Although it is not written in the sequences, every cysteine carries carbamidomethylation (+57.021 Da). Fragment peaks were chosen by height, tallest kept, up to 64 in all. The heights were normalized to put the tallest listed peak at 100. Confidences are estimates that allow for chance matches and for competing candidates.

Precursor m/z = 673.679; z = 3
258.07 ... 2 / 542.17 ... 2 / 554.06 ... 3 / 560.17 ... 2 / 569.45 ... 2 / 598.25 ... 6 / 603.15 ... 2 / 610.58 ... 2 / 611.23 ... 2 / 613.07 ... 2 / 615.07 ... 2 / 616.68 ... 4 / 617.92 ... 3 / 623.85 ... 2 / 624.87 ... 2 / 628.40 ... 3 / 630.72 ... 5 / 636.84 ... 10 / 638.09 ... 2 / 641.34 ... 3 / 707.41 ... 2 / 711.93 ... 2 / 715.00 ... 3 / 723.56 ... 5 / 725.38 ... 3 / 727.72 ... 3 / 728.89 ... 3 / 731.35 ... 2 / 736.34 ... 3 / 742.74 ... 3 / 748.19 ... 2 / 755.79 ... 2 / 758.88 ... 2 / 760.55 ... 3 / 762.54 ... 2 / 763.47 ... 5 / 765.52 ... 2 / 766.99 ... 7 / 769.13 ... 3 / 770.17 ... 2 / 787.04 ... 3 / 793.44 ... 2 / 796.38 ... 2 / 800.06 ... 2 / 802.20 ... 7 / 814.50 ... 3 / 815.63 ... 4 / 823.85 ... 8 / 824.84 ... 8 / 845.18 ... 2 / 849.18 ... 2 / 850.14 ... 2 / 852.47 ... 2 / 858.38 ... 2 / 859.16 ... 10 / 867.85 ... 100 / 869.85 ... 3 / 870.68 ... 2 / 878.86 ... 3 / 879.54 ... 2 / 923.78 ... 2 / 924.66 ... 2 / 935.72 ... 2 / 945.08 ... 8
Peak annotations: 723.56 [y12++]; 766.99 [y13++ +S]; 867.85 [y15++ +SN]
Peptide: DGISNSFNTLHKTVLEML
Certainty: 90%
Chemical formula: C88H143N23O29S; Backbone bonds with an ion: 3 of 17; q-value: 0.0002; Protein: Oxysterol-binding protein homolog C2F12.05c (SPBC2F12.05c, O14340); Position in protein: 445-462; Taxon: Schizosaccharomyces pombe

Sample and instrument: Sample: Schizosaccharomyces pombe OY26. The sample: strain: oy26; material: whole cell lysate; extract: in-gel digest with AspN. Enzymatic digestion was performed using Asp-N. The instrument was LTQ Orbitrap Elite, and the fragmentation method was CID. Fragment masses are of low resolution, good to about 0.5 m/z.